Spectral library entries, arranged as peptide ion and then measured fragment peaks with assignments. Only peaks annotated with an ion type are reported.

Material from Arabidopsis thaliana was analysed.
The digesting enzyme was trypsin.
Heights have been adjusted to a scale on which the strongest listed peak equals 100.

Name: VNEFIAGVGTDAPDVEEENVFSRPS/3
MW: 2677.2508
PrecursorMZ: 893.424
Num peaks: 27
203.102 50 y2
213.087 19 int PD
214.118 17 b2
228.132 13 int AGV
244.093 17 int NE
312.155 9 int PDV
343.160 35 b3
359.204 16 y3
391.160 18 int NEF
441.198 9 int PDVE
446.235 36 y4
490.229 20 b4
504.243 12 int NEFI
575.292 13 y5-18
593.303 100 y5
603.309 21 b5
692.372 13 y6
714.352 12 b7-17
752.849 33 y13^2+
806.415 38 y7
813.413 9 b8-17
830.435 21 b8
935.459 28 y8
1064.498 32 y9
1175.540 15 y10-18
1193.542 42 y10
1504.679 39 y13
How sure: 0.99